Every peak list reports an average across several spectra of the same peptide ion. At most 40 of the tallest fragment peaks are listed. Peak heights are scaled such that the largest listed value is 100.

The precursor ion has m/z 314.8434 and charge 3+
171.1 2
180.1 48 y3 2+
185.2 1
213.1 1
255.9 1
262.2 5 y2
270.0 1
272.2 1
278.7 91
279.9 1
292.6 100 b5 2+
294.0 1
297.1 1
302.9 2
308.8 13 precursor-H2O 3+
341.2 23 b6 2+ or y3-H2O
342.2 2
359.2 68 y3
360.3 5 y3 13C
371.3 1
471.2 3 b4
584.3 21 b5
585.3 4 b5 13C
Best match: LHGYLPSR
Chance of being right: 0.90
Modified residues: none; Molecular formula: C43H67N13O11; Calculated mass: 941.5083 Da; Matched intensity: 73%; Protein: Pyruvate dehydrogenase E1 component (aceE, P0AFG8); Stretches of unproven order: L1-Y4, S7-R8

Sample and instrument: Taxonomy: Escherichia coli. For these spectra the fragmentation method was CID. The fragment scans are low resolution (about ±0.5 m/z).